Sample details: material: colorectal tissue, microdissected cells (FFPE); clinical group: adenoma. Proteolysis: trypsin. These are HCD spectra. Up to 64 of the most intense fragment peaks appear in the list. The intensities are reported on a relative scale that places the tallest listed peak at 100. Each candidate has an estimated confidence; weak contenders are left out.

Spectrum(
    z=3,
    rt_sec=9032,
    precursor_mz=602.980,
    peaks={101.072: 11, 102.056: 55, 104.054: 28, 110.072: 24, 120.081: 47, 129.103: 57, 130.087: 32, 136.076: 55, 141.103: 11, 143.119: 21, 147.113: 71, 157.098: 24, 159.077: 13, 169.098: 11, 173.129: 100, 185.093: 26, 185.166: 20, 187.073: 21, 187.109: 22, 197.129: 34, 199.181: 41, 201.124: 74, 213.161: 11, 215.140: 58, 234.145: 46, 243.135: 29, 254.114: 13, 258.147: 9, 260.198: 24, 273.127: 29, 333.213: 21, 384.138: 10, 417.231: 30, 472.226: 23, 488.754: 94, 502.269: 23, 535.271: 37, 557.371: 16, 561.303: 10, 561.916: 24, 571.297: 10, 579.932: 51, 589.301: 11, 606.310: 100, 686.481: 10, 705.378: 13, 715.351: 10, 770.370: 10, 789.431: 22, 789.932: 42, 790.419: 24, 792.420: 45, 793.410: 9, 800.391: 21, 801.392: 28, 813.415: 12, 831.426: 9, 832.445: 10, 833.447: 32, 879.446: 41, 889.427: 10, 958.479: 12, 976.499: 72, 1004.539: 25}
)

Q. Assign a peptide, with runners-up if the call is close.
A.
1. MGTLVSLEPSSVASDVSK (0.99)

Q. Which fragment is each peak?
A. 147.11 = y1 | 234.15 = y2 | 333.21 = y3 | 535.27 = y5 | 606.31 = y6 | 705.38 = y7 | 792.42 = y8 | 879.45 = y9 | 976.50 = y10 | 488.75 = y10++ | 502.27 = b5 | 589.30 = b6 | 831.43 = b8 | 129.10 = y1-H2O | 130.09 = y1-NH3 | 958.48 = y10-H2O | 571.30 = b6-H2O | 813.42 = b8-H2O | 258.15 = int(SVA) | 102.06 = imm(E) | 104.05 = imm(M)

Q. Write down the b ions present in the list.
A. b5, b6 and b8.

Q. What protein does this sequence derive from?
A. Proteasome assembly chaperone 3 (PSMG3, Q9BT73), residues 42 to 59.

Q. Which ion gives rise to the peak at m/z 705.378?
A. The ion at m/z 705.378 is y7, corresponding to the last 7 residues (VASDVSK), charge 1+.

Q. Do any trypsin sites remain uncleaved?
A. Count: 0.